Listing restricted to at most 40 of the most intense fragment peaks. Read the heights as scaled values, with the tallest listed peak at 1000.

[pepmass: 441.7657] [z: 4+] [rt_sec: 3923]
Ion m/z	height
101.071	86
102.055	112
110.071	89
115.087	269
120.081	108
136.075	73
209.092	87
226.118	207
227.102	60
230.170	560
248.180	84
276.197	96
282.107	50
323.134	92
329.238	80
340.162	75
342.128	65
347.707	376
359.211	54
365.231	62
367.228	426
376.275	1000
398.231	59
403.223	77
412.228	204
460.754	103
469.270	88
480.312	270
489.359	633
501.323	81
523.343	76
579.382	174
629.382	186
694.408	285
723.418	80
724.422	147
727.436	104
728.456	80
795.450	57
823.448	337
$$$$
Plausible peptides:
1. (tmt)-HLVDEPQNLIK(tmt) (secure, 99%)
Chemical formula: C74[13C]8H136N18[15N]2O22
Precursor mass error: -0.6 ppm
Share of listed intensity explained: 74%
Bond coverage: 8 of 10
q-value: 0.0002
Species: Bos taurus
Fragment annotation: y_1 376.275 | y_2 489.359 | b_1 367.228 | b_2 480.312 | b_3 579.382 | b_4 694.408 | b_4++ 347.707 | b_5 823.448 | b_5++ 412.228 | b_6++ 460.754 | b_5-H2O++ 403.223 | a_5 795.450 | EP-H2O internal 209.092 | PQ internal 226.118 | EP internal 227.102 | PQN internal 340.162 | DEP internal 342.128 | Q immonium 101.071 | E immonium 102.055 | H immonium 110.071 | cleaved tag 230.170

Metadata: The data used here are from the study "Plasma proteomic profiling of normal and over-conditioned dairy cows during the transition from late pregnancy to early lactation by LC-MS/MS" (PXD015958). Species: Bos taurus. Sample details: strain: Holstein; material: blood plasma. Peptides were produced with trypsin as the protease. The peptides were measured on Q Exactive Plus.